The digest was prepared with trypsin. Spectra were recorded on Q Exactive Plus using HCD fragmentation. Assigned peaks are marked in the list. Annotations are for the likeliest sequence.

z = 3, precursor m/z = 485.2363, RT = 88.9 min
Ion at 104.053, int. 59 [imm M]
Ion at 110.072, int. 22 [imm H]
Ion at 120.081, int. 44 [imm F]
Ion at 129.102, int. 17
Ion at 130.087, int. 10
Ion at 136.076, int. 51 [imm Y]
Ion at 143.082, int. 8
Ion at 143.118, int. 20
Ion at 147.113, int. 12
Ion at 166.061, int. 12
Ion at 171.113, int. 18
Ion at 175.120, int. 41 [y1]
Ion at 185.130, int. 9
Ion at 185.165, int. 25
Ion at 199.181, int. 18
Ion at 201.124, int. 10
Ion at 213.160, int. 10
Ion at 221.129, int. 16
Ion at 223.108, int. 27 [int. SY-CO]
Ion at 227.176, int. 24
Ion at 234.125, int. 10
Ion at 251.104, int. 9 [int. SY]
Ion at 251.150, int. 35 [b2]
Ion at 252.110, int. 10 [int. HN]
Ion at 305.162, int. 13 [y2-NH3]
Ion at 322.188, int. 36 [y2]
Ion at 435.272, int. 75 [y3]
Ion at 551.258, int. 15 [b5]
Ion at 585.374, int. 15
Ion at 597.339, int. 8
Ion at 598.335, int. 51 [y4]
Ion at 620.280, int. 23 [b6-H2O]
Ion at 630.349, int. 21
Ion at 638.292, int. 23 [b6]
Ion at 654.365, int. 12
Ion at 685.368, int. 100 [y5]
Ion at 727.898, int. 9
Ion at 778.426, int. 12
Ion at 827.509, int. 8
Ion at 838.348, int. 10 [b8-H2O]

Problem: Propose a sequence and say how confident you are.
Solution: IHNGESMSYLFR (99%)

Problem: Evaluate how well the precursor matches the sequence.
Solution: The computed m/z is 485.2346; the error is therefore +3.5 ppm.